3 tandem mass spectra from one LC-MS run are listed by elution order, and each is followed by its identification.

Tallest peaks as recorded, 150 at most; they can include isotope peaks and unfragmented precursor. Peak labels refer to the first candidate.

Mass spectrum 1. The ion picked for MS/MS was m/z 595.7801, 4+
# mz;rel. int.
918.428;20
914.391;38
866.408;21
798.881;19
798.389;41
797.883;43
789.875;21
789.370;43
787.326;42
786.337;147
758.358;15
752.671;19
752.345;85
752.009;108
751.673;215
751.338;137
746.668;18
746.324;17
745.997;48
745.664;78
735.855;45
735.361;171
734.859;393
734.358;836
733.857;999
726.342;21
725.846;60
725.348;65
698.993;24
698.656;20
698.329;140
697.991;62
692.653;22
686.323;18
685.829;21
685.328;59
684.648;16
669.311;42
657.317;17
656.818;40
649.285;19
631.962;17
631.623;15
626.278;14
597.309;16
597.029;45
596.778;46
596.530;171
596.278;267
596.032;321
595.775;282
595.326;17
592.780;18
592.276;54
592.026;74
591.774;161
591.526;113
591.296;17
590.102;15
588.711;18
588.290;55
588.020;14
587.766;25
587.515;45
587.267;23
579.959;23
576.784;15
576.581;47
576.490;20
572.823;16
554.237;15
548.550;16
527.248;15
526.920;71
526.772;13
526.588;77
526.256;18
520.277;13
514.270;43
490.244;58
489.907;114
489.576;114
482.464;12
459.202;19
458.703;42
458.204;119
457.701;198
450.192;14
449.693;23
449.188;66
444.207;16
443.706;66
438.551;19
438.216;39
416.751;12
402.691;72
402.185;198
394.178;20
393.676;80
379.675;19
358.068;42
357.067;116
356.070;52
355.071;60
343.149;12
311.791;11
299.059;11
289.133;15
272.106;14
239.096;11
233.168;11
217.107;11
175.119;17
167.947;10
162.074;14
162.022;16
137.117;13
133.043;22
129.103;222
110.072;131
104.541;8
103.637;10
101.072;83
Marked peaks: 175.12 -> y1; 514.27 -> y4; 918.43 -> y7; 588.29 -> y9++; 656.82 -> y10++; 438.22 -> y10+++; 685.33 -> y11++; 733.86 -> y12++; 489.58 -> y12+++; 797.88 -> y13++; 866.41 -> y14++; 751.34 -> y18+++; 289.13 -> b2; 649.29 -> b5; 786.34 -> b6; 393.68 -> b6++; 914.39 -> b7; 457.70 -> b7++; 697.99 -> b17+++; 725.35 -> y12-NH3++; 789.37 -> y13-NH3++; 272.11 -> b2-NH3; 449.19 -> b7-NH3++; 591.53 -> p-NH3++++; 595.78 -> p++++; 101.07 -> imm(Q); 110.07 -> imm(H); 133.04 -> imm(C(cam)); 394.18 -> b6++ M+1; 438.55 -> y10+++ M+1; 449.69 -> b7-NH3++ M+1; 450.19 -> b7-NH3++ M+2; 458.20 -> b7++ M+1; 458.70 -> b7++ M+2; 459.20 -> b7++ M+3; 489.91 -> y12+++ M+1; 490.24 -> y12+++ M+2; 591.77 -> p-NH3++++ M+1; 592.03 -> p-NH3++++ M+2; 592.28 -> p-NH3++++ M+3; 657.32 -> y10++ M+1; 685.83 -> y11++ M+1; 698.33 -> b17+++ M+1; 725.85 -> y12-NH3++ M+1; 726.34 -> y12-NH3++ M+2; 734.36 -> y12++ M+1; 734.86 -> y12++ M+2; 735.36 -> y12++ M+3; 751.67 -> y18+++ M+1; 752.01 -> y18+++ M+2; 752.35 -> y18+++ M+3; 789.88 -> y13-NH3++ M+1; 798.39 -> y13++ M+1
Sequences that fit:
1. KC[+57.0215]SLC[+57.0215]HQPGHTRPFC[+57.0215]PQNR (confidence 0.99)
Mods: carbamidomethylation on C2, carbamidomethylation on C5 and carbamidomethylation on C15 | Monoisotopic mass: 2379.0895 Da | Precursor mass error: +0.7 ppm | From protein: DNA topoisomerase 3-alpha (TOP3A, Q13472)

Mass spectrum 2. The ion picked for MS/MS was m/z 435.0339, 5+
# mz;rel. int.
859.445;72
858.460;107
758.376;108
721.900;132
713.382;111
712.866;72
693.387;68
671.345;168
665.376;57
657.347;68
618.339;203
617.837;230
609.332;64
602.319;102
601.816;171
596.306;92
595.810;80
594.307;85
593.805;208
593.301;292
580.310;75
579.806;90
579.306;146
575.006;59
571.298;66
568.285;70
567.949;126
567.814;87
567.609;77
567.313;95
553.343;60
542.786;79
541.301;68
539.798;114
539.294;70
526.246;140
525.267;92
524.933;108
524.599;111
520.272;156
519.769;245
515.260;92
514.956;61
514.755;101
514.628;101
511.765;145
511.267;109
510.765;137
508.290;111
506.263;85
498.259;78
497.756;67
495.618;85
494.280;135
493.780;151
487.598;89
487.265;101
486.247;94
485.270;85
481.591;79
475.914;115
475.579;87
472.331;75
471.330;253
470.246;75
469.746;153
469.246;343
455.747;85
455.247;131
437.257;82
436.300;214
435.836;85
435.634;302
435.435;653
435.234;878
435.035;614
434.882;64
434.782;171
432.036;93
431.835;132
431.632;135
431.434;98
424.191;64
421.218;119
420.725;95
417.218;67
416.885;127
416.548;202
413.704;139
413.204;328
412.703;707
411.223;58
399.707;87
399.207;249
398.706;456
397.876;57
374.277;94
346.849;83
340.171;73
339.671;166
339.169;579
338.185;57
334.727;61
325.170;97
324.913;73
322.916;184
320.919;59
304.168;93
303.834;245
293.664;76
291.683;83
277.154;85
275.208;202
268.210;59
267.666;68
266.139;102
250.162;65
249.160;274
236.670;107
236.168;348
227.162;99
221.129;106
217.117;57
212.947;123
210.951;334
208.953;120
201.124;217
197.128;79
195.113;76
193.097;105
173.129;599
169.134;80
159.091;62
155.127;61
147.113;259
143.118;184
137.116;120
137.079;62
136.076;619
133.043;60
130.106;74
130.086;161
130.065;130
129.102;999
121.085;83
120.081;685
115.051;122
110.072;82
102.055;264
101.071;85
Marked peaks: 147.11 -> y1; 275.21 -> y2; 374.28 -> y3; 471.33 -> y4; 236.17 -> y4++; 858.46 -> y7; 493.78 -> y8++; 567.31 -> y9++; 617.84 -> y10++; 339.17 -> b5++; 412.70 -> b6++; 469.25 -> b7++; 519.77 -> b8++; 346.85 -> b8+++; 593.30 -> b9++; 657.35 -> b10++; 524.60 -> b12+++; 567.61 -> b13+++; 129.10 -> y1-H2O; 130.09 -> y1-NH3; 291.68 -> y5-H2O++; 420.73 -> y7-H2O++; 421.22 -> y7-NH3++; 485.27 -> y8-NH3++; 665.38 -> y11-H2O++; 510.77 -> b8-H2O++; 712.87 -> b11-H2O++; 431.43 -> p-H2O^5; 431.63 -> p-NH3^5; 435.04 -> p^5; 506.26 -> int TFKE; 102.06 -> imm(E); 120.08 -> imm(F); 133.04 -> imm(C(cam)); 121.09 -> imm(F) M+1; 130.11 -> y1-H2O M+1; 236.67 -> y4++ M+1; 339.67 -> b5++ M+1; 340.17 -> b5++ M+2; 413.20 -> b6++ M+1; 413.70 -> b6++ M+2; 431.84 -> p-NH3^5 M+1; 432.04 -> p-NH3^5 M+2; 435.23 -> p^5 M+1; 435.44 -> p^5 M+2; 435.63 -> p^5 M+3; 469.75 -> b7++ M+1; 470.25 -> b7++ M+2; 472.33 -> y4 M+1; 494.28 -> y8++ M+1; 511.27 -> b8-H2O++ M+1; 520.27 -> b8++ M+1; 524.93 -> b12+++ M+1; 525.27 -> b12+++ M+2; 567.81 -> y9++ M+1; 567.95 -> b13+++ M+1; 568.29 -> b13+++ M+2; 593.81 -> b9++ M+1; 594.31 -> b9++ M+2; 618.34 -> y10++ M+1
Sequences that fit:
1. RRGFC[+57.0215]FITFKEEEPVKK (confidence 0.99)
Mods: carbamidomethylation on C5 | Monoisotopic mass: 2170.1357 Da | Precursor mass error: -1.2 ppm | From protein: Heterogeneous nuclear ribonucleoprotein D0 (HNRNPD, Q14103)

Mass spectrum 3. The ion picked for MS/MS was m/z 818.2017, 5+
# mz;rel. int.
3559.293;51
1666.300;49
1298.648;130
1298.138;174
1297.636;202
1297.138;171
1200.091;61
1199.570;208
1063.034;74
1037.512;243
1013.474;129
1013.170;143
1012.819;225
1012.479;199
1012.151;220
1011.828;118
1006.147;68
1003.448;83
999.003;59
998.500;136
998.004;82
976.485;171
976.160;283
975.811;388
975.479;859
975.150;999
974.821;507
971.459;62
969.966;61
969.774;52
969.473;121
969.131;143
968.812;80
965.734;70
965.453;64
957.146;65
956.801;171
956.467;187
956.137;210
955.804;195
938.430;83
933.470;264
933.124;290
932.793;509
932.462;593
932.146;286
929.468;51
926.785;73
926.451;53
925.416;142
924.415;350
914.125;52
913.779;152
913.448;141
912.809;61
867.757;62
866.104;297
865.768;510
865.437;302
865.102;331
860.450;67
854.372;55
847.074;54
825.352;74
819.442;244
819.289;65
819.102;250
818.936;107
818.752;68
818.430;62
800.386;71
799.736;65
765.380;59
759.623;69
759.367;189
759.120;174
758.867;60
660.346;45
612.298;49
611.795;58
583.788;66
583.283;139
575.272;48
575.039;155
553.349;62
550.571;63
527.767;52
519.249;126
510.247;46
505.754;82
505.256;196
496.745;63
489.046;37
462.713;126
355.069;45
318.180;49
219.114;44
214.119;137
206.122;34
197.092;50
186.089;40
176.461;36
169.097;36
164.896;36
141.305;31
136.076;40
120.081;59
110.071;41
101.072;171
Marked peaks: 553.35 -> y4; 929.47 -> y14++; 998.00 -> y15++; 799.74 -> y18+++; 1297.14 -> y20++; 865.10 -> y20+++; 955.80 -> y24+++; 974.82 -> y25+++; 214.12 -> b2; 924.42 -> b9; 462.71 -> b9++; 1037.51 -> b10; 519.25 -> b10++; 583.28 -> b11++; 611.80 -> b12++; 197.09 -> b2-NH3; 510.25 -> b10-H2O++; 186.09 -> int GAG; 101.07 -> imm(Q); 110.07 -> imm(H); 120.08 -> imm(F); 136.08 -> imm(Y); 583.79 -> b11++ M+1; 612.30 -> b12++ M+1; 865.44 -> y20+++ M+1; 865.77 -> y20+++ M+2; 866.10 -> y20+++ M+3; 925.42 -> b9 M+1; 956.14 -> y24+++ M+1; 956.47 -> y24+++ M+2; 956.80 -> y24+++ M+3; 975.15 -> y25+++ M+1; 975.48 -> y25+++ M+2; 975.81 -> y25+++ M+3; 998.50 -> y15++ M+1; 999.00 -> y15++ M+2; 1297.64 -> y20++ M+1; 1298.14 -> y20++ M+2; 1298.65 -> y20++ M+3
Sequences that fit:
1. VNGSSHVENIQGAGGSPVSWEHFFHSLMLYHEHLRK (confidence 0.90)
Mods: none | Monoisotopic mass: 4085.9707 Da | Precursor mass error: +0.3 ppm | From protein: Nuclear pore complex protein Nup205 (NUP205, Q92621)

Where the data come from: The sample material stems from Homo sapiens. Experimental condition: strain: Jurkat; extract: K-GG peptide immunoprecipitation; method: SILAC triple labelling (light/medium/heavy), basic reversed-phase fractionation; fraction: basic reversed-phase fraction 2. Protease: trypsin. Acquired with HCD fragmentation.